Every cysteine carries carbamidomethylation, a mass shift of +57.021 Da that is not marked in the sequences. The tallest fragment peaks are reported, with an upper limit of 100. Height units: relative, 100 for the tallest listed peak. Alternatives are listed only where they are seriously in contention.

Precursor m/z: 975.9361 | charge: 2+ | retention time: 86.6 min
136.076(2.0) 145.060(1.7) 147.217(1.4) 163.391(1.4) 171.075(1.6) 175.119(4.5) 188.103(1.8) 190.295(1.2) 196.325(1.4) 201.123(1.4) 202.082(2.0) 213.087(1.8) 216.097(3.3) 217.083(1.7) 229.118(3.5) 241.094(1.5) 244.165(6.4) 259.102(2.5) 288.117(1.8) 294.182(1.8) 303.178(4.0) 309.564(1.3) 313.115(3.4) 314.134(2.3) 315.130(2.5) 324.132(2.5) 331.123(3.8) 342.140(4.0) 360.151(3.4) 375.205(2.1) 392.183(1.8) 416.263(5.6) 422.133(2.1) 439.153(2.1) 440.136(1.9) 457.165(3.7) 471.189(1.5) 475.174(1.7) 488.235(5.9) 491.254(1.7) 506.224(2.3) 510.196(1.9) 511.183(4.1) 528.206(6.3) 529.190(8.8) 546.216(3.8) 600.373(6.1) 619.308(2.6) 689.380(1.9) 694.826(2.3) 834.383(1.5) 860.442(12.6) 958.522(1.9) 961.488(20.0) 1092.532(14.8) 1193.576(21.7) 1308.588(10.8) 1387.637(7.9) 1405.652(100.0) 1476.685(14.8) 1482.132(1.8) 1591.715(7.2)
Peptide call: GSNTDAPDTMTGNCLLQR - 99%
Chemical formula: C76H127N25O31S2 | Calculated mass: 1949.8571 Da | Precursor error: +0.3 ppm | Explained intensity: 80% | Backbone bonds with an ion: 14 of 17 | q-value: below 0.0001 | From protein: Ankyrin repeat and FYVE domain containing 1 (Ankfy1, A0A8I5Y6Q8) | Precursor neutral mass: 1949.858 Da | Residues the ladder does not order: G1-S2, G12-N13, C14-L15
Annotation:
| m/z | ion |
|---|---|
| 145.060 | b2 |
| 175.119 | y1 |
| 188.103 | int. NT-28 |
| 202.082 | int. SN |
| 213.087 | int. PD |
| 216.097 | int. NT |
| 217.083 | int. TD |
| 241.094 | b3-18 |
| 259.102 | b3 |
| 288.117 | int. TDA |
| 303.178 | y2 |
| 313.115 | int. NTD-18 |
| 314.134 | int. PDT |
| 331.123 | int. NTD |
| 342.140 | b4-18 |
| 360.151 | b4 |
| 416.263 | y3 |
| 457.165 | b5-18 |
| 475.174 | b5 |
| 528.206 | b6-18 |
| 529.190 | b6-17 |
| 546.216 | b6 |
| 689.380 | y5 |
| 694.826 | y12-17^2 |
| 860.442 | y7 |
| 961.488 | y8 |
| 1092.532 | y9 |
| 1193.576 | y10 |
| 1308.588 | y11 |
| 1387.637 | y12-18 |
| 1405.652 | y12 |
| 1476.685 | y13 |
| 1591.715 | y14 |

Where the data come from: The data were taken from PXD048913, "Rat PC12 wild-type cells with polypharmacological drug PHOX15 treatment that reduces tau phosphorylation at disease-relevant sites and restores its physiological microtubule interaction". The sample was prepared from Rattus norvegicus. NGF-differentiated PC12 cells were lysed in 8 M urea, reduced, alkylated and digested with trypsin/Lys-C; phosphopeptides were enriched with TiO2. Nano-LC on a PepMap C18 column, 180 min gradient, Q Exactive, label-free quantification. Proteins were proteolysed with trypsin. The instrument used was Q Exactive.